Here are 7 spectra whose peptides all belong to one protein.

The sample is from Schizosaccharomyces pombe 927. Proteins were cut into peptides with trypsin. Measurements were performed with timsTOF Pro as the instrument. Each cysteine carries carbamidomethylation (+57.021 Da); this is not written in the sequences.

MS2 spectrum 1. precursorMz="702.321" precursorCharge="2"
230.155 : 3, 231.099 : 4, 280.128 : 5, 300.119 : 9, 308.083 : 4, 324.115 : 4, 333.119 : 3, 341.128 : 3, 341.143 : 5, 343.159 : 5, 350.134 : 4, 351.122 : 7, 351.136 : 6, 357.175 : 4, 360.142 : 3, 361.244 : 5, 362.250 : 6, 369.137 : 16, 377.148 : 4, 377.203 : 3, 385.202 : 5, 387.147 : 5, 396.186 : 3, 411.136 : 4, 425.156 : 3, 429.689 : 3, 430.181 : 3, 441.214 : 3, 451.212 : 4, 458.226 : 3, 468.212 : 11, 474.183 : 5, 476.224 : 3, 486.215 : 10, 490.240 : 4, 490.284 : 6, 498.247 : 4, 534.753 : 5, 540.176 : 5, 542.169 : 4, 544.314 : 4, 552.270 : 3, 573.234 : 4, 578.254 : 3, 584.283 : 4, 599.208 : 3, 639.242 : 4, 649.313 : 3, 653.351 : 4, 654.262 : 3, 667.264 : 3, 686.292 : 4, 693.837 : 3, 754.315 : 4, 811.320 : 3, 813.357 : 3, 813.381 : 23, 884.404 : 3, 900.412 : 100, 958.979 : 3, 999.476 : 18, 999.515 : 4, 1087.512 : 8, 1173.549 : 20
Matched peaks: {"b2": 231.10, "b3-H2O": 300.12, "y3": 361.24, "b4-H2O": 387.15, "int. SCY": 411.14, "b5-H2O": 486.22, "y4": 490.28, "y9-H2O++": 534.75, "int. SCYE": 540.18, "y5": 653.35, "y6": 813.38, "y7": 900.41, "y8": 999.48, "y10": 1173.55}
Ranking:
  ETSSVSCYELTK 0.99

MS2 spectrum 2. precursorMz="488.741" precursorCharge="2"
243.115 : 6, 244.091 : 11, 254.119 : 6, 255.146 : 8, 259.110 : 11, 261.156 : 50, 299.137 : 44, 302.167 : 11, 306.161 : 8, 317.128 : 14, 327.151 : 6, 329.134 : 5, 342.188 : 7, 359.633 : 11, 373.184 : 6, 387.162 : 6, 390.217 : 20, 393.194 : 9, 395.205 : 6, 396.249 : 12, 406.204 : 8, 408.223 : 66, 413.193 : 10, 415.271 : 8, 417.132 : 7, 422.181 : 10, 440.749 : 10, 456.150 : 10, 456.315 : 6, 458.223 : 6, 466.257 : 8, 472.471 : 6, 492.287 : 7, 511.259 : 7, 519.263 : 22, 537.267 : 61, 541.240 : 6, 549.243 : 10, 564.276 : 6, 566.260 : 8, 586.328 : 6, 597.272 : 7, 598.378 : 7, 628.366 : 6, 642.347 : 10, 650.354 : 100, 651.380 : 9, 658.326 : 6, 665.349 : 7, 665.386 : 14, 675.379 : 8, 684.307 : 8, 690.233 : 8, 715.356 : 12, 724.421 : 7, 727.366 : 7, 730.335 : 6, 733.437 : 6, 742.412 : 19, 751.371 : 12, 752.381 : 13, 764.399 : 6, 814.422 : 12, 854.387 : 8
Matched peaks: {"y3": 261.16, "a2": 299.14, "y4-H2O": 390.22, "y4": 408.22, "y5-H2O": 519.26, "y5": 537.27, "y6": 650.35}
Ranking:
  YYIEFGGK 0.98

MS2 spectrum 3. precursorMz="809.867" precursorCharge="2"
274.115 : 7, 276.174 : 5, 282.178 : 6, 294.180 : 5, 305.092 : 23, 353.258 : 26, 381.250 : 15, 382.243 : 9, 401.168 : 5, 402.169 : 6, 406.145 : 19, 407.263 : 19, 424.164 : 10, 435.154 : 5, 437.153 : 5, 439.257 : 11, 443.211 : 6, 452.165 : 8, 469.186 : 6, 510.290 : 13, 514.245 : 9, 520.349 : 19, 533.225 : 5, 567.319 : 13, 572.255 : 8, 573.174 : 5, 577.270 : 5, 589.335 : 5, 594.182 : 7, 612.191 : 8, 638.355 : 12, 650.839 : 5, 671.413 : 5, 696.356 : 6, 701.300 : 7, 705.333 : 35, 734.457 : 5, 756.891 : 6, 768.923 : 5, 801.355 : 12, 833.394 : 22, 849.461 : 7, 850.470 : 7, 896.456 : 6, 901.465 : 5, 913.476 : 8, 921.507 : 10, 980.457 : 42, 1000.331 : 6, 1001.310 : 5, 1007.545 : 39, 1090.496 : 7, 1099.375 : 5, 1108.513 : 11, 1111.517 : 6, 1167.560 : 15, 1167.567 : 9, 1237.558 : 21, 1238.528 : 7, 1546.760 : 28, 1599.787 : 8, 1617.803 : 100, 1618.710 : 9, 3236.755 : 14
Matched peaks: {"y2": 294.18, "b3": 305.09, "int. ADDV": 401.17, "y3": 407.26, "a4": 424.16, "int. DDVL": 443.21, "b4": 452.17, "y4": 520.35, "b5-H2O": 594.18, "b5": 612.19, "y6": 734.46, "precursor-NH3++": 801.36, "y7": 849.46, "b9": 1000.33, "y9": 1007.55, "b10": 1099.38, "y10": 1167.57}
Ranking:
  CGSFCSADDVLIFK 0.99
Apparently also in the isolation window: APLVEQFQGAWSER, 2+, precursor 809.40. Ions: b4 381.25, b5 510.29, y4 577.27, b6 638.36, y6 705.33, y7 833.39, b8 913.48, y8 980.46, y9 1108.51, y10 1237.56, y13 1546.76

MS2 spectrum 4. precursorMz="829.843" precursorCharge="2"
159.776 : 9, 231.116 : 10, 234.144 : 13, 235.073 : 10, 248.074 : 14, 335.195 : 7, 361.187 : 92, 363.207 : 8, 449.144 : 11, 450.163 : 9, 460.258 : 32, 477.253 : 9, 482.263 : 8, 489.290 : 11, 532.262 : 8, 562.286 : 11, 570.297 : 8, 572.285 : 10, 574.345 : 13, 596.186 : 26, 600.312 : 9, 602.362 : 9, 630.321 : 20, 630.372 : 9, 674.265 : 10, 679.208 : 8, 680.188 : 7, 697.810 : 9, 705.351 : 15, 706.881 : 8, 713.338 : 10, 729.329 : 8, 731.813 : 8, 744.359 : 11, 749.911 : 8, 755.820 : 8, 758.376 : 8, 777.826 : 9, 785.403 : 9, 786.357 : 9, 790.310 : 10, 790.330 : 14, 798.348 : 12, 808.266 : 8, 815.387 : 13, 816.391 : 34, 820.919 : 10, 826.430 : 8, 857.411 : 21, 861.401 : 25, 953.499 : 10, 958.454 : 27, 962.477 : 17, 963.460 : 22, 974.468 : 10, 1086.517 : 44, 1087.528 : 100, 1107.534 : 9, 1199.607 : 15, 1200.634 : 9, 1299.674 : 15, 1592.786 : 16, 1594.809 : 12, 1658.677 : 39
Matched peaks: {"y2": 234.14, "b2": 248.07, "y3": 335.20, "b4": 449.14, "y4": 482.26, "y9++": 532.26, "b5": 596.19, "b6-H2O": 679.21, "b6-NH3": 680.19, "y12-NH3++": 697.81, "y6": 758.38, "y13-NH3++": 777.83, "y7": 815.39, "y8": 962.48}
Ranking:
  SCSNM(+15.99)TFGEFFTSK 0.99

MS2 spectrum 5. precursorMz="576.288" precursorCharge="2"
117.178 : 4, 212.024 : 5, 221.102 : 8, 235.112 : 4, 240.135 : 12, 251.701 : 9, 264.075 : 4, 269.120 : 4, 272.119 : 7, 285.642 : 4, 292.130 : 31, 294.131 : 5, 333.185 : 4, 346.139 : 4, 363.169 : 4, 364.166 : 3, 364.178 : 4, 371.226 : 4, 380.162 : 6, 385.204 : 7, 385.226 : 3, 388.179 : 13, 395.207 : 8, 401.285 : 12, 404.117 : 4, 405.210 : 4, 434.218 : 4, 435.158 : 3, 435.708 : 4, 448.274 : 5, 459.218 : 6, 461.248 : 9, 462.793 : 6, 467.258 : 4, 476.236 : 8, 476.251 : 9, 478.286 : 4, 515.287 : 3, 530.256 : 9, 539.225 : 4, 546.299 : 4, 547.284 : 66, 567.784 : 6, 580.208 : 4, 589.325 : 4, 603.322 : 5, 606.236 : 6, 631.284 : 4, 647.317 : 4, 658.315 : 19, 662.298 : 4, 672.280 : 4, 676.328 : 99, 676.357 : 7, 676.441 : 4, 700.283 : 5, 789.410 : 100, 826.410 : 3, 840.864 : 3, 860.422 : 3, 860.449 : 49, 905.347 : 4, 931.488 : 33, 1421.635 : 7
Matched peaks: {"b3": 292.13, "b4": 363.17, "y3-NH3": 388.18, "y7++": 395.21, "y3": 405.21, "y4-NH3": 459.22, "b5": 476.25, "y5-NH3": 530.26, "y5": 547.28, "b7-H2O": 658.32, "b7": 676.33, "y7": 789.41, "y8": 860.45, "y9": 931.49}
Ranking:
  GYAAIEAATER 0.99

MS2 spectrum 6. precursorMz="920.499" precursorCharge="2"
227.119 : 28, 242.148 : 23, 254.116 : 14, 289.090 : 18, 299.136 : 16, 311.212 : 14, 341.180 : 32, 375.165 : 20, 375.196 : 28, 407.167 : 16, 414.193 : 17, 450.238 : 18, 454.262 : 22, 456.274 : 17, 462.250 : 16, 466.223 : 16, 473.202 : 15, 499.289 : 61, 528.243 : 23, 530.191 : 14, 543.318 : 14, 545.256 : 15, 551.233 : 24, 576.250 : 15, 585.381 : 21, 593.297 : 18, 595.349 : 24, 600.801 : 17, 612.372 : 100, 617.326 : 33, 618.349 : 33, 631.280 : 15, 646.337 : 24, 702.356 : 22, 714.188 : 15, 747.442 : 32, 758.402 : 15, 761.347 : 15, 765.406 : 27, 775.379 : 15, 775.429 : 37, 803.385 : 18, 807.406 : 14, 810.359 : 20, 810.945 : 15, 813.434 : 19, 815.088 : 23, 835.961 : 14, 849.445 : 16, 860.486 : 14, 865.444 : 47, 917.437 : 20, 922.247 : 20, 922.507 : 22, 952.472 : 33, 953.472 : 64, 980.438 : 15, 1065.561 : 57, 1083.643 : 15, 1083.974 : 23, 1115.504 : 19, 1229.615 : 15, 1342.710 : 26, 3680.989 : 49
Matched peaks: {"b2": 242.15, "y3": 375.20, "b5": 499.29, "b6-NH3": 595.35, "b6": 612.37, "y5": 617.33, "a7": 747.44, "b7-NH3": 758.40, "b7": 775.43, "y7": 865.44, "y8": 952.47, "y9": 1065.56}
Ranking:
  IQSGLLYLSTFLENNK 0.99

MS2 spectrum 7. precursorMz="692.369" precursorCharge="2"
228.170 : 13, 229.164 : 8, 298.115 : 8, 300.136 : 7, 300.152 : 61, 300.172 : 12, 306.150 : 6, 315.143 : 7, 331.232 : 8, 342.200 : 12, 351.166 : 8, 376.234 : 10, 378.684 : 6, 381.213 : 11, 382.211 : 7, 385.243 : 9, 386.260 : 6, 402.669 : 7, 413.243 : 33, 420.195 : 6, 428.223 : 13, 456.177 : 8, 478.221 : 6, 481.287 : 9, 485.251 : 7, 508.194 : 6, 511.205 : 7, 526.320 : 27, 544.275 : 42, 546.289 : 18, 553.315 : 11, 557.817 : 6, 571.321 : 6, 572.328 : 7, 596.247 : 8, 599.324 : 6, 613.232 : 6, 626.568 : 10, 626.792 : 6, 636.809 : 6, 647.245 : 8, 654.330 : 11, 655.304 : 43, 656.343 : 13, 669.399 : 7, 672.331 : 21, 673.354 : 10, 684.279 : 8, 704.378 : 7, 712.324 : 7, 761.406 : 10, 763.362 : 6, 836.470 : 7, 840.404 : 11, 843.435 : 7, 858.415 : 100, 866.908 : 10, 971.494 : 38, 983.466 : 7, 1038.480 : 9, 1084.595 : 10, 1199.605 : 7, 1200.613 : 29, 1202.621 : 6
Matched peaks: {"b3": 300.15, "int. LW": 300.17, "int. WQ": 315.14, "int. DLL": 342.20, "y3": 381.21, "a4": 385.24, "b4": 413.24, "b5": 526.32, "y4": 544.28, "y5-NH3": 655.30, "y5": 672.33, "y6": 858.42, "y7": 971.49, "y8": 1084.60, "y9": 1199.61}
Ranking:
  IADLLWQYYAK 0.99

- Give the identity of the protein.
  Probable nucleoporin C890.06 (SPAC890.06, Q9URX8).

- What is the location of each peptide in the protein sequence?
  GYAAIEAATER (22-32), ETSSVSCYELTK (265-276), YYIEFGGK (596-603), IQSGLLYLSTFLENNK (673-688), SCSNMTFGEFFTSK (761-774), CGSFCSADDVLIFK (809-822), IADLLWQYYAK (996-1006).

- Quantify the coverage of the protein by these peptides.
  7% coverage, from 86 of 1315 residues.